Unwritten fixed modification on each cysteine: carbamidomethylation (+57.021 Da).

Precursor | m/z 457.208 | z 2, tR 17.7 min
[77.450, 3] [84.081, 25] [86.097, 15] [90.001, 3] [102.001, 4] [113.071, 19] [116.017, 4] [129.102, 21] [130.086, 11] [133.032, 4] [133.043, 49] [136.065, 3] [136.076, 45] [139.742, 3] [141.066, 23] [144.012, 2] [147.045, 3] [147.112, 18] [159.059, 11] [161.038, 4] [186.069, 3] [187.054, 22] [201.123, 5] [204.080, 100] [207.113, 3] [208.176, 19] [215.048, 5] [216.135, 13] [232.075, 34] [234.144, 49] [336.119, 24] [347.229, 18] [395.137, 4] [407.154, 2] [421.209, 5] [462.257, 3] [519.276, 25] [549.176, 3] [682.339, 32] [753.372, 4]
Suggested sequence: CAYGDISK [firm]
Formula: C38H60N10O14S
Monoisotopic mass: 912.4011 Da
Fragment matches:
y(1)+	147.11
y(2)+	234.14
y(3)+	347.23
y(4)+	462.26
y(5)+	519.28
y(6)+	682.34
y(7)+	753.37
b(2)+	232.08
b(3)+	395.14
y(1)-H2O+	129.10
y(1)-NH3+	130.09
y(2)-H2O+	216.14
b(5)-H2O+	549.18
a(1)+	133.04
a(2)+	204.08
int IS	201.12
int YGD	336.12
int AYGD	407.15
imm. K-NH3	84.08
imm. L/I	86.10
imm. Y	136.08

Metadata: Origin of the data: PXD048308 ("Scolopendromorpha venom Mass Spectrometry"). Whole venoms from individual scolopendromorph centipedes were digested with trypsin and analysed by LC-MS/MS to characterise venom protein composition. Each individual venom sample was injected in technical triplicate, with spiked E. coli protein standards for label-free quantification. Recorded for this sample: organism: Hemiscolopendra marginata; material: whole venom; extract: tryptic digest with spiked E. coli protein standards. The protease here was trypsin. Instrument of acquisition: Q Exactive HF.